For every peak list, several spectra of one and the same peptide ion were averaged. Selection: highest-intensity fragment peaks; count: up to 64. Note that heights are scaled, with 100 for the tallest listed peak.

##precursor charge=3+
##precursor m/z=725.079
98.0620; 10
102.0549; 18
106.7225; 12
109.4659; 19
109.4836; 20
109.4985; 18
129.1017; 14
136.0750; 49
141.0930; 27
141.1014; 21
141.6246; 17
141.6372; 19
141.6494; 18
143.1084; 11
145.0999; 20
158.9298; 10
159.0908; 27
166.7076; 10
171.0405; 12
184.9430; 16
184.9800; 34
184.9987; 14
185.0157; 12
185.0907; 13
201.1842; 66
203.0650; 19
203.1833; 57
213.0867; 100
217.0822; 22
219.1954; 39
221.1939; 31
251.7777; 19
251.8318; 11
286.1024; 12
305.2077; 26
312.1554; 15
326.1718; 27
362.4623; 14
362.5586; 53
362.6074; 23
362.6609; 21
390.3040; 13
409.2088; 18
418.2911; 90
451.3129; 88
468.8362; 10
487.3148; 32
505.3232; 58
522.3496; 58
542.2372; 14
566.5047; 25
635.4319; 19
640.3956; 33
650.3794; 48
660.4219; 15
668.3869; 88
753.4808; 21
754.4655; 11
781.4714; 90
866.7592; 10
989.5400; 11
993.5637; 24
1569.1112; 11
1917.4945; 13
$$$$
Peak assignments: 451.3129 = y1 +K(itraq8) | 522.3496 = y2 +A | 635.4319 = y3 +L | 418.2911 = b1 +(itraq8)-L | 505.3232 = b2 +S | 668.3869 = b3 +Y | 781.4714 = b4 +L | 487.3148 = b2-H2O | 650.3794 = b3-H2O | 640.3956 = a3 | 753.4808 = a4 | 326.1718 = internal LPD | 542.2372 = internal PDLTD | 102.0549 = imm. E | 136.0750 = imm. Y | 305.2077 = intact tag
Suggested sequence: (itraq8)-LSYLPDLTDSELAK(itraq8) (confidence 99%)
Chemical formula: C84[13C]14H161N21[15N]2O31; Monoisotopic mass: 2172.2139 Da; Share of listed intensity explained: 42%; Bonds covered: 7 of 13

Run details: The sample originates from Arabidopsis thaliana. Peptide fragmentation: HCD.